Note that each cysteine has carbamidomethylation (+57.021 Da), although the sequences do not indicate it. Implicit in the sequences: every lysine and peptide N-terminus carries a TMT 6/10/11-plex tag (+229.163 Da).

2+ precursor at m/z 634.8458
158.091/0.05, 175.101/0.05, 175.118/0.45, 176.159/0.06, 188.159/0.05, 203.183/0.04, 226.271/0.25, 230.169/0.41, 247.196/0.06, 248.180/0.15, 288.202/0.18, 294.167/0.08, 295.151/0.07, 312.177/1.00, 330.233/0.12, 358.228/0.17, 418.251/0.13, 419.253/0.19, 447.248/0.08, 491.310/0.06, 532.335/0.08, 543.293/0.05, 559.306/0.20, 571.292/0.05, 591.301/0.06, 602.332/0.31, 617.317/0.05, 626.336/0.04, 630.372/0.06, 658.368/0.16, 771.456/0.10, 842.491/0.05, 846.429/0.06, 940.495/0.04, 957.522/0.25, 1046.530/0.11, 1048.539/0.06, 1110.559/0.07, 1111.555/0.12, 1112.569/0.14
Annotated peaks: 175.118 y1 +R | 312.177 y2 +H | 358.228 b1 +Q | 559.306 b3 +SN | 658.368 b4 +V | 771.456 b5 +I | 842.491 b6 +A | 957.522 b7 +D | 158.091 y1-NH3 | 294.167 y2-H2O | 295.151 y2-NH3 | 940.495 b7-NH3 | 330.233 a1 | 630.372 a4 | 626.336 p-NH3 2+ | 230.169 cleaved tag
Candidates:
- QSNVIADHR | firm
Modifications: only the fixed ones
Chemical formula: C50[13C]4H90N17[15N]O17
Calculated mass: 1267.6836 Da
Intensity explained: 57%
Species: Homo sapiens
Neutral mass: 1267.677 Da
Residues whose order the peaks leave open: S2-N3

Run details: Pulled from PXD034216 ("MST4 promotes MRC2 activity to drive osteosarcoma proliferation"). The sample was obtained from Homo sapiens. The study examines how the kinase MST4 drives osteosarcoma cell proliferation. SaOS-2 osteosarcoma cells overexpressing MST4 were compared with empty-vector control cells (three dish replicates each) by TMT-labelled quantitative proteomics, with follow-up PRM validation and siRNA knockdown of candidate proteins. Experimental condition: strain: SaOS-2; material: osteosarcoma cells; tmt mix: MST4 overexpression and empty vector control, three replicates each. Peptides were produced with trypsin as the protease. The instrument in this experiment was Orbitrap Fusion; ions were fragmented by HCD.